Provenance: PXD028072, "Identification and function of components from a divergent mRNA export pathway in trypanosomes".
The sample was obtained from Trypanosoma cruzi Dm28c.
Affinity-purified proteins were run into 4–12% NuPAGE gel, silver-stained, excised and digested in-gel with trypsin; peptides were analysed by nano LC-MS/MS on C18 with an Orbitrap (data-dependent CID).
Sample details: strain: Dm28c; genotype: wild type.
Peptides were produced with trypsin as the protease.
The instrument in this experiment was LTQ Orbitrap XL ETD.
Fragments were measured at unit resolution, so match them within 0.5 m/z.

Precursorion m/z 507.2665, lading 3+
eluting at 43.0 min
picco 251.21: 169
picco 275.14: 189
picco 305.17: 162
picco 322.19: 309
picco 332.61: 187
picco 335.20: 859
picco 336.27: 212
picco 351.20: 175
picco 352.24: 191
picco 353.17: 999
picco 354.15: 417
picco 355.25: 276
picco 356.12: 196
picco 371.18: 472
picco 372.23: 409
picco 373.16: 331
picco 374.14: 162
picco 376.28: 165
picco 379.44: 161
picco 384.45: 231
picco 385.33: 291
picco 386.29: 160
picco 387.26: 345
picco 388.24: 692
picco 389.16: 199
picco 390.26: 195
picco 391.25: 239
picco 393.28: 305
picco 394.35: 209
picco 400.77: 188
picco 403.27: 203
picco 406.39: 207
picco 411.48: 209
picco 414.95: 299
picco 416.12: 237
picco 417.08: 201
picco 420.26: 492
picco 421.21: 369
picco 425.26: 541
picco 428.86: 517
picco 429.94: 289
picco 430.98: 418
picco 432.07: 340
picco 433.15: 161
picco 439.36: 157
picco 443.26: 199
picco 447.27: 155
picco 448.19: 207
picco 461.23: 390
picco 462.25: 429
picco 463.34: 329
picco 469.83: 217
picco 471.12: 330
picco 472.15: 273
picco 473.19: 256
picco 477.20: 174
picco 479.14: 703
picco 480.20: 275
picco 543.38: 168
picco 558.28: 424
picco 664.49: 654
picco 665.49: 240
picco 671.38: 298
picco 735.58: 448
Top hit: DNRGDINAYLLQK
Certainty: almost certain, 99%
PTMs: none; Molecular formula: C65H106N20O22; Precursor mass error: -0.9 ppm; Explained intensity: 21%; Bond coverage: 7 of 12; Protein's organism: Trypanosoma cruzi; Neutral mass: 1518.778 Da
Annotation:
275.14 y(2)
388.24 y(3)
389.16 y(3) M+1
393.28 b(7)^2+
428.86 b(8)^2+
443.26 b(4)
558.28 b(5)
664.49 y(5)
665.49 y(5) M+1
671.38 b(6)
735.58 y(6)